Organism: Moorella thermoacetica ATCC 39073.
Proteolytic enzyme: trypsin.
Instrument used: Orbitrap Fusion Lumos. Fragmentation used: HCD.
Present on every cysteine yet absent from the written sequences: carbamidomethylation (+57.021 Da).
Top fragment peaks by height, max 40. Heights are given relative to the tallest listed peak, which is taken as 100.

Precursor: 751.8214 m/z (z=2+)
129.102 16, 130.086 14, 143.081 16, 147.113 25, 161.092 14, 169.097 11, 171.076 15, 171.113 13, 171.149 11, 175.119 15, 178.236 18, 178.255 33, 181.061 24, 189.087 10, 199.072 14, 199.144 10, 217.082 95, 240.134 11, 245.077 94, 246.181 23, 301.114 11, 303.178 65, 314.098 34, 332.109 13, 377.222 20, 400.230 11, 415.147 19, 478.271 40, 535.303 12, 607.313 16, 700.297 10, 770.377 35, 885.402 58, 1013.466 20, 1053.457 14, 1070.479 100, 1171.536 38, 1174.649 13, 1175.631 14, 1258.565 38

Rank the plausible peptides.
* DESTGQDYETMVK: 99%

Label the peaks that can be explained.
y1-H2O at 129.102, y1-NH3 at 130.086, y1 at 147.113, internal ST-CO at 161.092, internal ST-H2O at 171.076, internal ST at 189.087, a2 at 217.082, b2 at 245.077, y2 at 246.181, internal GQD at 301.114, b3-H2O at 314.098, b3 at 332.109, y3 at 377.222, b4-H2O at 415.147, y4 at 478.271, y5 at 607.313, y6 at 770.377, y7 at 885.402, y8 at 1013.466, y9-NH3 at 1053.457, y9 at 1070.479, y10 at 1171.536, y11 at 1258.565

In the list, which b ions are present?
b2 and b3.

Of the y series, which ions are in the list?
y1, y2, y3, y4, y5, y6, y7, y8, y9, y10 and y11.

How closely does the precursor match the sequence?
The theoretical m/z is 751.8194, which gives an error of +2.7 ppm.